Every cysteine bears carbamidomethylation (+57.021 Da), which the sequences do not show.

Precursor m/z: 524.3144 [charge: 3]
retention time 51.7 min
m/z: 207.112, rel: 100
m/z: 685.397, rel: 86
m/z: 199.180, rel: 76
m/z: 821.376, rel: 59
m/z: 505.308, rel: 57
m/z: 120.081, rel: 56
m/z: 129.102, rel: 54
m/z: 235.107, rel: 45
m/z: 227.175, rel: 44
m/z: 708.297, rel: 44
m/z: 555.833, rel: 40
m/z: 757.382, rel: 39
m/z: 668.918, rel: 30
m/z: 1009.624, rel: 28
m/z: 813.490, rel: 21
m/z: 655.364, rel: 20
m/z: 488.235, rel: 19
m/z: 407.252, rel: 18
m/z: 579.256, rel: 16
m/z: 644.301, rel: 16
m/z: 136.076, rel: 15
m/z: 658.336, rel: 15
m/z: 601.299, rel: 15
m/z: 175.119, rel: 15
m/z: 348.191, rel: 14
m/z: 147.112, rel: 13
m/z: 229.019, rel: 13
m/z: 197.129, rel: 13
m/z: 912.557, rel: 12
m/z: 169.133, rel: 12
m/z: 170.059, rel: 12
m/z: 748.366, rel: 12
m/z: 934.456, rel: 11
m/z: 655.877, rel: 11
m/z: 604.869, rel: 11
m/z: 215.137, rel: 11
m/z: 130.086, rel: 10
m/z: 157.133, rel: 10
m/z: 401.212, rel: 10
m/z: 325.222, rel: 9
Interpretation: SFLITPVKPAVDRK
Chance of being right: 99%
PTMs: none
Elemental formula: C73H123N19O19
Monoisotopic mass: 1569.9243 Da
Precursor mass error: -1.8 ppm
Bonds covered: 8 of 13
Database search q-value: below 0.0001
Residues the ladder does not order: S1-F2, P9-R13
Fragment matches:
m/z: 207.112, rel: 100, annotation: a(2)
m/z: 685.397, rel: 86, annotation: y(6)
m/z: 199.180, rel: 76, annotation: internal-LI-CO
m/z: 821.376, rel: 59, annotation: ?
m/z: 505.308, rel: 57, annotation: y(9) 2+
m/z: 120.081, rel: 56, annotation: Imm-F
m/z: 129.102, rel: 54, annotation: y(1)-H2O
m/z: 235.107, rel: 45, annotation: b(2)
m/z: 227.175, rel: 44, annotation: internal-LI
m/z: 708.297, rel: 44, annotation: ?
m/z: 555.833, rel: 40, annotation: y(10) 2+
m/z: 757.382, rel: 39, annotation: ?
m/z: 668.918, rel: 30, annotation: y(12) 2+
m/z: 1009.624, rel: 28, annotation: y(9)
m/z: 813.490, rel: 21, annotation: y(7)
m/z: 655.364, rel: 20, annotation: ?
m/z: 488.235, rel: 19, annotation: ?
m/z: 407.252, rel: 18, annotation: y(7) 2+
m/z: 579.256, rel: 16, annotation: ?
m/z: 644.301, rel: 16, annotation: ?
m/z: 136.076, rel: 15, annotation: ?
m/z: 658.336, rel: 15, annotation: ?
m/z: 601.299, rel: 15, annotation: ?
m/z: 175.119, rel: 15, annotation: ?
m/z: 348.191, rel: 14, annotation: b(3)
m/z: 147.112, rel: 13, annotation: y(1)
m/z: 229.019, rel: 13, annotation: ?
m/z: 197.129, rel: 13, annotation: internal-PV
m/z: 912.557, rel: 12, annotation: y(8)
m/z: 169.133, rel: 12, annotation: internal-PV-CO
m/z: 170.059, rel: 12, annotation: ?
m/z: 748.366, rel: 12, annotation: ?
m/z: 934.456, rel: 11, annotation: ?
m/z: 655.877, rel: 11, annotation: ?
m/z: 604.869, rel: 11, annotation: ?
m/z: 215.137, rel: 11, annotation: internal-IT
m/z: 130.086, rel: 10, annotation: y(1)-NH3
m/z: 157.133, rel: 10, annotation: ?
m/z: 401.212, rel: 10, annotation: y(3)-NH3
m/z: 325.222, rel: 9, annotation: internal-PVK

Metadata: Source organism: Homo sapiens. Sample details: material: frontal cortex; clinical group: Alzheimer's disease. Peptides were generated by digestion with trypsin. Spectra from Orbitrap Eclipse, fragmentation method HCD.